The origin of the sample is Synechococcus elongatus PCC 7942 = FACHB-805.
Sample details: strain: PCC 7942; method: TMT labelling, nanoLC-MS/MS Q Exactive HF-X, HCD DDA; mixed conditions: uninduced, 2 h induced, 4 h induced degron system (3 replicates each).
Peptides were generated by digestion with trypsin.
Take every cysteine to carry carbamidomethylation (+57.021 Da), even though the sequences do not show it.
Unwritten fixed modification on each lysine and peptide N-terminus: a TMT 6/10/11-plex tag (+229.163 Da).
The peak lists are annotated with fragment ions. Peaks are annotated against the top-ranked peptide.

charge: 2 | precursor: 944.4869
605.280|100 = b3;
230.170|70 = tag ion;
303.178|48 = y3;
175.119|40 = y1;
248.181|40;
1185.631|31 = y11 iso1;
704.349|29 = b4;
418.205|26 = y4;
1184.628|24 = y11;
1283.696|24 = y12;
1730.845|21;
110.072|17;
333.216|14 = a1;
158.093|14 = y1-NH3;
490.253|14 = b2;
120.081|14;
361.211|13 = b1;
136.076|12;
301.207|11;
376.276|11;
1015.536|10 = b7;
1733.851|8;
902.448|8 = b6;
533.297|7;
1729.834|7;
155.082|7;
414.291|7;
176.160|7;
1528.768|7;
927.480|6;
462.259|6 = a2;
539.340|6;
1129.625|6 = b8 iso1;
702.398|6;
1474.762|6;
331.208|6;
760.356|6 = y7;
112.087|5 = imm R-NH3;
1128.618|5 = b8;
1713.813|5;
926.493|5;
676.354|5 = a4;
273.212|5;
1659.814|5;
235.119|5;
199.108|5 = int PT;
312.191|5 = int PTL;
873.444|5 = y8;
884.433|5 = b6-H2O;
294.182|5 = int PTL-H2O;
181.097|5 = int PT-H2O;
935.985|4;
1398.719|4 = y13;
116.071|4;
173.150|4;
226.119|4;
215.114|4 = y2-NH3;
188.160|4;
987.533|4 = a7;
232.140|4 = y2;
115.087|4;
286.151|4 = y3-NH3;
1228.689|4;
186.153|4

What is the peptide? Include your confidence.
- MEDVPTLLVQDDAGR, probability 0.99

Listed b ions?
b1, b2, b3, b4, b6, b7 and b8.